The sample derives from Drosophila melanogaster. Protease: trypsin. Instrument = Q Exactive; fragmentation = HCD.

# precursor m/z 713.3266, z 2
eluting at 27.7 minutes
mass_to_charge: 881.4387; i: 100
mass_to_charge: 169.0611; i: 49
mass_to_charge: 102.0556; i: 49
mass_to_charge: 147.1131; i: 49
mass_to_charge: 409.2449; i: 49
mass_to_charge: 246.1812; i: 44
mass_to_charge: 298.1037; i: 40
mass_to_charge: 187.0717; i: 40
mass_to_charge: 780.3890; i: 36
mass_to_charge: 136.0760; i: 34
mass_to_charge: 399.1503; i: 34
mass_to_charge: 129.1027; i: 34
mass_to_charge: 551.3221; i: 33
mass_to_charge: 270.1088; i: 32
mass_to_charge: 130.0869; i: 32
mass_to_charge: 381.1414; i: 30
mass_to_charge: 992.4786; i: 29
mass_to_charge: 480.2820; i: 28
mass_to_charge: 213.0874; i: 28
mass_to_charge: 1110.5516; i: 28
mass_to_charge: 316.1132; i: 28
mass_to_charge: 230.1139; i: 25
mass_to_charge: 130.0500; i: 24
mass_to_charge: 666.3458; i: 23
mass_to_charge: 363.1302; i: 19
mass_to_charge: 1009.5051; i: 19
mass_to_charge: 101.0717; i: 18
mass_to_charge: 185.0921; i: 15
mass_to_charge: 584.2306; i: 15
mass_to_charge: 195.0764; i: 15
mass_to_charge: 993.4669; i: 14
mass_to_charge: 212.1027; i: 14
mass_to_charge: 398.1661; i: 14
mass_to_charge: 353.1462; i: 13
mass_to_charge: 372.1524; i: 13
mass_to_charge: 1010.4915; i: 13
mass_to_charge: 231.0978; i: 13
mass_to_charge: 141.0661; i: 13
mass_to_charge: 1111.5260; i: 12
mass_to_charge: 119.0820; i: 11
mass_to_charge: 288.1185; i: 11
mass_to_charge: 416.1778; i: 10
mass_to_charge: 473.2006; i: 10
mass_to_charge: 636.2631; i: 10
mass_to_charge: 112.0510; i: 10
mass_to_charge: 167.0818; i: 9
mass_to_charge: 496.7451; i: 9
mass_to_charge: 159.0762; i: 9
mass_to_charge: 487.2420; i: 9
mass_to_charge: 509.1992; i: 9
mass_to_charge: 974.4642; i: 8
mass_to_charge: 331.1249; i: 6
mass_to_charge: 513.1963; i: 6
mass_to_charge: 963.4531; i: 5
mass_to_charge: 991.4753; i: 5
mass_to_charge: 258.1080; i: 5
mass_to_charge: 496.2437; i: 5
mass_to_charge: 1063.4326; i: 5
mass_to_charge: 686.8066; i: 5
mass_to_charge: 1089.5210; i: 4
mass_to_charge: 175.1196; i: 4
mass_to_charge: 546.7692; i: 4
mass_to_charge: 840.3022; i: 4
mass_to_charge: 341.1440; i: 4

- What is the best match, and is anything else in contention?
  EGETQTNDAAYVK (confident, 99%)

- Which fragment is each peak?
  101.0717  immonium Q
102.0556  a1
129.1027  y1-H2O
130.0869  y1-NH3
136.0760  immonium Y
147.1131  y1
159.0762  a2
169.0611  b2-H2O
187.0717  b2
212.1027  int(TQ-H2O)
213.0874  int(ET-H2O)
230.1139  int(TQ)
231.0978  int(ET)
246.1812  y2
258.1080  int(DAA)
288.1185  a3
298.1037  b3-H2O
316.1132  b3
331.1249  int(TND)
372.1524  int(NDAA)
399.1503  b4-H2O
409.2449  y3
416.1778  int(GETQ)
480.2820  y4
496.2437  y9-H2O²⁺
546.7692  y10-H2O²⁺
551.3221  y5
666.3458  y6
780.3890  y7
881.4387  y8
992.4786  y9-NH3
1009.5051  y9
1110.5516  y10

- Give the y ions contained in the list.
  y1, y2, y3, y4, y5, y6, y7, y8, y9 and y10.

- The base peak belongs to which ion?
  The peak at m/z 881.4387 comes from y8, that is, the last 8 residues (TNDAAYVK), charge 1+.